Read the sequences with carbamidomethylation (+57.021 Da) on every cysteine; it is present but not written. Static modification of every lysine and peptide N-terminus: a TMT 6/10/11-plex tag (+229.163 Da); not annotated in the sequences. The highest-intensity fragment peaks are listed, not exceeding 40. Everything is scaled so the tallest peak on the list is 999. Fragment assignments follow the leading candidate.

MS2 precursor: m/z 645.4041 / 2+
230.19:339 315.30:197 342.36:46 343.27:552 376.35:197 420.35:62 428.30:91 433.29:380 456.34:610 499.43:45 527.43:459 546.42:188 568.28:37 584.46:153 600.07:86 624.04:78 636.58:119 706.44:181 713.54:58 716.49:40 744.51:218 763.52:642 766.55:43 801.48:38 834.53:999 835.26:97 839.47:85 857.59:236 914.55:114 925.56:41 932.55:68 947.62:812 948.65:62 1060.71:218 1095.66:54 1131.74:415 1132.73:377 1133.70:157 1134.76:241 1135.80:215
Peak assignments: 315.30 = a1, 343.27 = b1, 376.35 = y1, 428.30 = a2, 433.29 = y2, 456.34 = b2, 499.43 = a3, 527.43 = b3, 546.42 = y3, 584.46 = b4, 636.58 = prec-18^2, 706.44 = y4, 716.49 = a5, 744.51 = b5, 763.52 = y5, 834.53 = y6, 839.47 = b6-18, 857.59 = b6, 914.55 = b7, 947.62 = y7, 948.65 = y7 iso1
Potential peptides: {"LIAGCIGK": "99%"}
PTMs: only the fixed ones
Precursor mass error: -0.5 ppm
Intensity explained: 70%
Cleavages seen: 7 of 7
From protein: Exportin-5 (XPO5, Q9HAV4)
Location: 1153-1160
Species: Homo sapiens
Order taken from the database: none

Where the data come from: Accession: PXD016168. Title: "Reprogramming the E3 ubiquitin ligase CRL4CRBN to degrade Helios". The sample is from Homo sapiens. Digestion protease: trypsin. Note that the data were acquired on Orbitrap Fusion Lumos with CID fragmentation. The fragment scans are low resolution (about ±0.5 m/z).